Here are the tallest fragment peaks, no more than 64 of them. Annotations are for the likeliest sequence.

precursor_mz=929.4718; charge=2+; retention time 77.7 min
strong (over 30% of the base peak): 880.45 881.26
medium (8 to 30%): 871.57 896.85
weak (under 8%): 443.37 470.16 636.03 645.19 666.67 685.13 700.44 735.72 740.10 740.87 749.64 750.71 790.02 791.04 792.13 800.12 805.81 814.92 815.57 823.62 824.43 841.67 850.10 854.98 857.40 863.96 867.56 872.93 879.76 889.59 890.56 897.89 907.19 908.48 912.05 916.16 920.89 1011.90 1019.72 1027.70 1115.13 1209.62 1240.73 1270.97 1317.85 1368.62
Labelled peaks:
ion	m/z
b(3)-98	443.37
b(11)-98^2+	814.92
b(11)^2+	863.96
precursor-98^2+	880.45
b(7)	1240.73
y(9)	1317.85
First choice: [TMT6plex]-SGS[Phospho]K[TMT6plex]ENVQETQI
Est. probability: 0.70
Also possible: [TMT6plex]-S[Phospho]GSK[TMT6plex]ENVQETQI - 0.30
The doubt is over which residue is modified.
Organism: Mus musculus

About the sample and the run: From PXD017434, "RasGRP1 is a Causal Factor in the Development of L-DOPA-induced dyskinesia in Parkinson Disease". The sample derives from Mus musculus. Sample conditions: material: striatum; treatment: L-DOPA; extract: phosphopeptide enrichment (Fe-NTA). Proteolytic enzyme: trypsin. Instrument: Orbitrap Fusion; fragmentation: CID. The fragment scans are low resolution (about ±0.5 m/z).